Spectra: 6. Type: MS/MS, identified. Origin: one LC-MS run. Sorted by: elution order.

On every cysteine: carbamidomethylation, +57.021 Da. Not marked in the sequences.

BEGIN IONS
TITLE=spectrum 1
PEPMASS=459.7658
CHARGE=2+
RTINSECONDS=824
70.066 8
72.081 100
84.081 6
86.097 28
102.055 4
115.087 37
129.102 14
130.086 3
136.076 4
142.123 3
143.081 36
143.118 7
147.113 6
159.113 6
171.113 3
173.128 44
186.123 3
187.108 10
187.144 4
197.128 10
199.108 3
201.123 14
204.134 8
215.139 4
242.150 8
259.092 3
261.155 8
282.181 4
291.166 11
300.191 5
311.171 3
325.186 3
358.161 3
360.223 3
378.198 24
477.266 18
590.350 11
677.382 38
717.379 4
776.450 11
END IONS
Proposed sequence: AAVSLVSSGK [very high]
Annotated peaks: {"147.113": "y1", "204.134": "y2", "291.166": "y3", "378.198": "y4", "477.266": "y5", "590.350": "y6", "677.382": "y7", "776.450": "y8", "143.081": "b2", "242.150": "b3", "129.102": "y1-H2O", "130.086": "y1-NH3", "186.123": "y2-H2O", "187.108": "y2-NH3", "311.171": "b4-H2O", "115.087": "a2", "143.118": "internal AV-CO", "171.113": "internal AV", "173.128": "internal SL-CO", "201.123": "internal SL", "282.181": "internal VSL-H2O", "300.191": "internal VSL", "72.081": "immonium V", "84.081": "immonium K-NH3", "86.097": "immonium L/I"}

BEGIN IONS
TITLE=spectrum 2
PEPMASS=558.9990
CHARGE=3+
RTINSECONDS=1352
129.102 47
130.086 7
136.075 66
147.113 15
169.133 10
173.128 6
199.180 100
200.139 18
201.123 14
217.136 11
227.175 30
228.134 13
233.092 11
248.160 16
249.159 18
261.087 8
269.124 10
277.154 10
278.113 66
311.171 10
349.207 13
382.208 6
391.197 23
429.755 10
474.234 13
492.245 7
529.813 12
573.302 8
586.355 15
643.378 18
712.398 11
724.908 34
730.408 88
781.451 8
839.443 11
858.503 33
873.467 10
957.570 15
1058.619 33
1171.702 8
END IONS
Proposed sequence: LLYNITVKPGNITTK [very high]
Annotated peaks: {"147.113": "y1", "248.160": "y2", "349.207": "y3", "730.408": "y7", "858.503": "y8", "429.755": "y8(2+)", "957.570": "y9", "1058.619": "y10", "529.813": "y10(2+)", "1171.702": "y11", "586.355": "y11(2+)", "643.378": "y12(2+)", "724.908": "y13(2+)", "781.451": "y14(2+)", "227.175": "b2", "129.102": "y1-H2O", "130.086": "y1-NH3", "712.398": "y7-H2O", "199.180": "a2", "173.128": "internal TV-CO", "200.139": "internal NI-CO", "201.123": "internal TV", "228.134": "internal NI", "249.159": "internal LY-CO", "269.124": "internal PGN", "277.154": "internal LY", "278.113": "internal YN", "382.208": "internal PGNI", "391.197": "internal LYN", "492.245": "internal YNIT", "136.075": "immonium Y"}

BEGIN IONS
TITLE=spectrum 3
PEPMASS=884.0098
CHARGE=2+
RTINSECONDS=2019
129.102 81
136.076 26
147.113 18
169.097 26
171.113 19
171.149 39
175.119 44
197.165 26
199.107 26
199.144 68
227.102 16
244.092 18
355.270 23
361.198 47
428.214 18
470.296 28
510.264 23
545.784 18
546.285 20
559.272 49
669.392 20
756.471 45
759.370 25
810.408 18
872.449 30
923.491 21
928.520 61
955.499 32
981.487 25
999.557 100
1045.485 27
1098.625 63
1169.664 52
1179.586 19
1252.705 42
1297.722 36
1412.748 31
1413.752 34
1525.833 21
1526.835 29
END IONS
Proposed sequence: KLLDQAVAGDNIGALLR [very high]
Annotated peaks: {"175.119": "y1", "756.471": "y7", "928.520": "y9", "999.557": "y10", "1098.625": "y11", "1169.664": "y12", "1297.722": "y13", "1412.748": "y14", "1525.833": "y15", "355.270": "b3", "470.296": "b4", "669.392": "b6", "244.092": "internal AGD", "428.214": "internal LDQA", "1413.752": "y14 isotope", "1526.835": "y15 isotope"}
Probably co-isolated: SM(ox)AKDPIIFAMANPTPEIM(ox)PDEAK [z=3] - y1 147.113, y5 559.272, b7 759.370, b8 872.449, y9 1045.485

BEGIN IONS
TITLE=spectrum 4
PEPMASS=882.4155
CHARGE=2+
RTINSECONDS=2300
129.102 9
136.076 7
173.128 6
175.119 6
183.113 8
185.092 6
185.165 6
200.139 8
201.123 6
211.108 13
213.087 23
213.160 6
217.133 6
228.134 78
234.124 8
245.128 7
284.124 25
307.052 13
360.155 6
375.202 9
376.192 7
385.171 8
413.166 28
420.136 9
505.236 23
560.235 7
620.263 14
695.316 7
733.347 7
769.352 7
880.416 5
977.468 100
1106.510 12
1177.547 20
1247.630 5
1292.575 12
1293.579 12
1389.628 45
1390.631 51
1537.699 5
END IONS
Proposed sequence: INFPDAEPFIDENSR [very high]
Annotated peaks: {"175.119": "y1", "376.192": "y3", "505.236": "y4", "620.263": "y5", "733.347": "y6", "880.416": "y7", "977.468": "y8", "1106.510": "y9", "1177.547": "y10", "1292.575": "y11", "1389.628": "y12", "695.316": "y12(2+)", "228.134": "b2", "375.202": "b3", "211.108": "b2-NH3", "769.352": "b7-H2O", "200.139": "a2", "185.092": "internal PD-CO", "213.087": "internal PD", "217.133": "internal FP-CO", "245.128": "internal FP", "284.124": "internal PDA", "360.155": "internal FPD", "413.166": "internal PDAE", "1293.579": "y11 isotope", "1390.631": "y12 isotope"}

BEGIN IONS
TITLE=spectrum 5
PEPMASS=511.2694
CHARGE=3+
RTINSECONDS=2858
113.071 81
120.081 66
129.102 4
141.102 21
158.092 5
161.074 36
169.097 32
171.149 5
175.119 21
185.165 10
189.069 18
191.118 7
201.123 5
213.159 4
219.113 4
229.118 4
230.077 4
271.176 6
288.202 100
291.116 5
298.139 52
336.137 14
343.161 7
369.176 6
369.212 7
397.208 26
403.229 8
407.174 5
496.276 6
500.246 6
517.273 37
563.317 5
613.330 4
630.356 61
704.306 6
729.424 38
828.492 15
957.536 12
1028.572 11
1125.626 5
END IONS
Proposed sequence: GMFAPAEVVINDLR [very high]
Annotated peaks: {"175.119": "y1", "288.202": "y2", "403.229": "y3", "517.273": "y4", "630.356": "y5", "729.424": "y6", "828.492": "y7", "957.536": "y8", "1028.572": "y9", "1125.626": "y10", "563.317": "y10(2+)", "189.069": "b2", "336.137": "b3", "407.174": "b4", "704.306": "b7", "158.092": "y1-NH3", "271.176": "y2-NH3", "500.246": "y4-NH3", "613.330": "y5-NH3", "161.074": "a2", "141.102": "internal AP-CO", "169.097": "internal AP", "185.165": "internal VI-CO", "191.118": "internal FA-CO", "201.123": "internal EV-CO", "213.159": "internal VI", "219.113": "internal FA", "229.118": "internal EV", "230.077": "internal ND", "298.139": "internal PAE", "343.161": "internal IND", "369.176": "internal APAE", "397.208": "internal PAEV", "496.276": "internal PAEVV", "120.081": "immonium F"}

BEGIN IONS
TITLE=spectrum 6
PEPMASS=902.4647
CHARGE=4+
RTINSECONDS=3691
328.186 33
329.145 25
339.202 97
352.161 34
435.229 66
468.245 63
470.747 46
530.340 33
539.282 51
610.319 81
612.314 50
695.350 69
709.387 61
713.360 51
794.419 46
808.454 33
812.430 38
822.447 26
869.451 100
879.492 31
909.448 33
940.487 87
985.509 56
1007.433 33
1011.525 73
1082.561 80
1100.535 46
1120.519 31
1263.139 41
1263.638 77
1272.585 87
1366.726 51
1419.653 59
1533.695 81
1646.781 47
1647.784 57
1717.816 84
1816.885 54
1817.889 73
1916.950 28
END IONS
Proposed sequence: VHDFLTVGAAAPLQEAAVVALNFGDDYYENLKR [very high]
Annotated peaks: {"530.340": "y4", "822.447": "y6", "985.509": "y7", "1100.535": "y8", "1272.585": "y10", "1419.653": "y11", "1533.695": "y12", "1646.781": "y13", "1717.816": "y14", "1816.885": "y15", "1263.139": "y22(2+)", "352.161": "b3", "612.314": "b5", "713.360": "b6", "812.430": "b7", "869.451": "b8", "435.229": "b8(2+)", "940.487": "b9", "470.747": "b9(2+)", "1011.525": "b10", "1082.561": "b11", "695.350": "b6-H2O", "794.419": "b7-H2O", "329.145": "internal QEA", "339.202": "internal PLQ", "468.245": "internal PLQE", "539.282": "internal PLQEA", "610.319": "internal PLQEAA", "1263.638": "y22(2+) isotope", "1647.784": "y13 isotope", "1817.889": "y15 isotope"}

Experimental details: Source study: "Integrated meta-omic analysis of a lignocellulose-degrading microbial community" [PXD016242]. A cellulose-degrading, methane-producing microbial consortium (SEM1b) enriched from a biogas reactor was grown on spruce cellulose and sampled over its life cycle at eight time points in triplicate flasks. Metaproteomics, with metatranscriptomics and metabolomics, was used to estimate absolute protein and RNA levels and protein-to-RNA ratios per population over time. The sample: organism: SEM1b microbial consortium (Ruminiclostridium thermocellum, Coprothermobacter proteolyticus, Methanothermobacter thermautotrophicus and others); material: cells from culture; medium: spruce cellulose medium; time: 13 h. Proteolysis was carried out with trypsin. Setup: Q Exactive, HCD.